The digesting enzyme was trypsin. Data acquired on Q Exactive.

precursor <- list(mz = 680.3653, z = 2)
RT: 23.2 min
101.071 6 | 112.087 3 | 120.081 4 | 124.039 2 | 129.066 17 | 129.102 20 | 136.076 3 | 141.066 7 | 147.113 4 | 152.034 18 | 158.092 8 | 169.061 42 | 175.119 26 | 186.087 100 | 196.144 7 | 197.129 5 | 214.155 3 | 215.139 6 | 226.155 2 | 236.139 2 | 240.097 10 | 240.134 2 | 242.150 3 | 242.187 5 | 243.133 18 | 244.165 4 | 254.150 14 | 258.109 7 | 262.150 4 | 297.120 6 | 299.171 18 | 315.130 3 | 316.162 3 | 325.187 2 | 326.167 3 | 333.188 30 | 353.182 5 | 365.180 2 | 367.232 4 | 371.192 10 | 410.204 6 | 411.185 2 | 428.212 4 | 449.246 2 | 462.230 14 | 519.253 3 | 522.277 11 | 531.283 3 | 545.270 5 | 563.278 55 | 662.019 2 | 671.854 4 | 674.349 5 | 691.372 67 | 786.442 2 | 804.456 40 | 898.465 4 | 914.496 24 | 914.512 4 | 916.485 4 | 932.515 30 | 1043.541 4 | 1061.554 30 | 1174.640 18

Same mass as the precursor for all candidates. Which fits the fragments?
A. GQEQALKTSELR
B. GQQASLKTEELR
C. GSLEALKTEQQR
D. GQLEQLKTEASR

It is D, GQLEQLKTEASR. Matched b and y ions by option: 4 for A, 3 for B, 1 for C and 14 for D.

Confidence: 0.99
Matched peaks: y1 175.119 | y2 262.150 | y3 333.188 | y4 462.230 | y5 563.278 | y6 691.372 | y7 804.456 | y8 932.515 | y9 1061.554 | y9(2+) 531.283 | y10 1174.640 | b2 186.087 | b3 299.171 | b4 428.212 | y3-17 316.162 | y5-18 545.270 | y6-17 674.349 | y7-18 786.442 | y8-18 914.512 | y9-18 1043.541 | y9-18(2+) 522.277 | b2-17 169.061 | b4-18 410.204 | b4-17 411.185 | a2 158.092 | prec-17(2+) 671.854 | int. QL-28 214.155 | int. LE-28 215.139 | int. EQ-18 240.097 | int. QL 242.150 | int. LK 242.187 | int. LE 243.133 | int. EQ 258.109 | int. QLE-18 353.182 | int. QLE 371.192 | imm. Q 101.071 | imm. R-17 112.087